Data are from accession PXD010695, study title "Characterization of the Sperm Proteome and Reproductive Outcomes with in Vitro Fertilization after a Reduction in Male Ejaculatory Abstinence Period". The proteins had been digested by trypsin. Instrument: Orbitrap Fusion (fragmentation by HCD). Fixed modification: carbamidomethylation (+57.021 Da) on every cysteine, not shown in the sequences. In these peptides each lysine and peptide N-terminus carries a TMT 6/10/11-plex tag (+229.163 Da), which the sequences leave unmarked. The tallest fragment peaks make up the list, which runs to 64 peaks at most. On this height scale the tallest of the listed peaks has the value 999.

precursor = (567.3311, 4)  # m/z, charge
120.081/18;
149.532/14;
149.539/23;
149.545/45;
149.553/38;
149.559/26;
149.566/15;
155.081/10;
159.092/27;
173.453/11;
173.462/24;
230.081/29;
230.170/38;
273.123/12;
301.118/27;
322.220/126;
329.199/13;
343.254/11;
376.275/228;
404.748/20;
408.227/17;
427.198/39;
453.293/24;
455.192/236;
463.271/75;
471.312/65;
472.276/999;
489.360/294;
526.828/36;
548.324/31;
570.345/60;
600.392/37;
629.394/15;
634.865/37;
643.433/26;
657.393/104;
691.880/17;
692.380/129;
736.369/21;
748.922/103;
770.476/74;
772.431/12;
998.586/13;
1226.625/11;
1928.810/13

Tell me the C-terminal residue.
Lysine, written K.

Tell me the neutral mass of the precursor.
2265.295 Da, where the mass equals 4 times (m/z − 1.00728).

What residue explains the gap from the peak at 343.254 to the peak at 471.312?
Between the peaks lies a gap of 128.058, matching glutamine (Q), for which the residue mass is 128.059.

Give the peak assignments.
  376.28 y1
  548.32 y3
  453.29 y4^2+
  526.83 y5^2+
  570.35 y6^2+
  634.87 y7^2+
  692.38 y8^2+
  748.92 y9^2+
  343.25 b1
  471.31 b2
  657.39 b3
  770.48 b4
  998.59 b6
  629.39 a3
  120.08 imm(F)
  159.09 imm(W)
  230.17 intact tag

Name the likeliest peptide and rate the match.
LQWLLDESFKGDK
Confidence: very strong, 99%

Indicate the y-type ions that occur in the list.
y1, y3, y4, y5, y6, y7, y8 and y9.

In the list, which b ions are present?
b1, b2, b3, b4 and b6.

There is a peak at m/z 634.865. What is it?
The identity of the m/z 634.865 peak is y7^2+: the last 7 residues (ESFKGDK), charge 2+.

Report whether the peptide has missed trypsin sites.
Yes, 1: after K10.